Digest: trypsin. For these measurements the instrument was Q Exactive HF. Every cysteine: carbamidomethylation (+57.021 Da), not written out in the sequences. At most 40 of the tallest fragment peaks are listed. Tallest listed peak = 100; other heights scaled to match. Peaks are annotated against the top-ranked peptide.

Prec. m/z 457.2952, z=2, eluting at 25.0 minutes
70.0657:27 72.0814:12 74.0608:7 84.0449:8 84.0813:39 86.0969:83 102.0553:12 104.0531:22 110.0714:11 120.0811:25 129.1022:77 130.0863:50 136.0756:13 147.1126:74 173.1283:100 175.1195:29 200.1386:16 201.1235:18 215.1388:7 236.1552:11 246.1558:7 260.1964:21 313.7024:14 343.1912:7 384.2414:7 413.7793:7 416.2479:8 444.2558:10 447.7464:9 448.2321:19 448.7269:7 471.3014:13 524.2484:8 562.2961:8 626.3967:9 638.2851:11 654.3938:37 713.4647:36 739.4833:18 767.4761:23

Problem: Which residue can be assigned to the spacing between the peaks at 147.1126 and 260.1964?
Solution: Taking the difference yields 113.0838, in agreement with leucine or isoleucine (L/I), residue mass 113.0841.

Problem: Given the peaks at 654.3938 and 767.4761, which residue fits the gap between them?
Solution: They sit 113.0823 apart, and that matches leucine or isoleucine (L/I) (residue mass 113.0841).

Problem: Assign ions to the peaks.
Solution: imm. P = 70.0657, imm. K-NH3 = 84.0813, imm. L/I = 86.0969, y1-H2O = 129.1022, y1-NH3 = 130.0863, y1 = 147.1126, a2 = 173.1283, b2 = 201.1235, y2 = 260.1964, b7 2+ = 384.2414, y7 2+ = 413.7793, b4 = 444.2558, a6 = 626.3967, b6 = 654.3938, y6 = 713.4647, a7 = 739.4833, b7 = 767.4761

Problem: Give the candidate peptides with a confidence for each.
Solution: SLSRPLLK (confident)

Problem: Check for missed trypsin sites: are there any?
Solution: Missed cleavages: none.

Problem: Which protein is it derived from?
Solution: Kazal-like domain-containing protein (A0A7M7QMC3), residues 463 to 470; number of other genes with the same peptide: 3.

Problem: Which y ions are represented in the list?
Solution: y1, y2, y6 and y7.